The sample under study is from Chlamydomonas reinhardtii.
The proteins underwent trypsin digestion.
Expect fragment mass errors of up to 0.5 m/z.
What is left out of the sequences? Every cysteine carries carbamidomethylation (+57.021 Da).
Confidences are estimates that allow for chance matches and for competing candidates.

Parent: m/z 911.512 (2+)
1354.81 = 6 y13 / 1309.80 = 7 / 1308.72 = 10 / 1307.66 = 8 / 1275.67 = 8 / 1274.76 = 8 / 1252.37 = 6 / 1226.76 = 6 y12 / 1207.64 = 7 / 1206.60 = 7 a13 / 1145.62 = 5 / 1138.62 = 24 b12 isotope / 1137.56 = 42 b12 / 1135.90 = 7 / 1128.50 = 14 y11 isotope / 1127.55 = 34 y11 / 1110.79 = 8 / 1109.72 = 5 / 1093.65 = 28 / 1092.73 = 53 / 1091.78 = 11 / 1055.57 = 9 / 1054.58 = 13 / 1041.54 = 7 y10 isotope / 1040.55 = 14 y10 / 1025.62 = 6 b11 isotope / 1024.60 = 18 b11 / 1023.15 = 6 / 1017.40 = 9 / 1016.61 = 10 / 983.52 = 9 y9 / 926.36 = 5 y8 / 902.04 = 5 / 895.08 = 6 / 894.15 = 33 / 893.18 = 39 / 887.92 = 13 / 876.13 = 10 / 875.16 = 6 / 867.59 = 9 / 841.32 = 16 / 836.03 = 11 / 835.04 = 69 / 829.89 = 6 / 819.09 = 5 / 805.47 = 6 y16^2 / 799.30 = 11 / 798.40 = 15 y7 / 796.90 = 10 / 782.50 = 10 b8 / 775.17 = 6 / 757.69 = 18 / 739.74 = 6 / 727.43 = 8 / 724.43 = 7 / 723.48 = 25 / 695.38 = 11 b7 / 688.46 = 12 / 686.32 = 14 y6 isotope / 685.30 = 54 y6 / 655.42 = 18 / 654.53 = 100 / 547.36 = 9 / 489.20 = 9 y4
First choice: LVALAQVSGGQLPVDQAR (confident, 99%)
Modifications: none; Molecular formula: C79H136N24O25; Bonds covered: 10 of 17; Observed mass: 1821.009 Da; Order taken from the database: L1-V2, A3-A5, P13-V14, D15-R18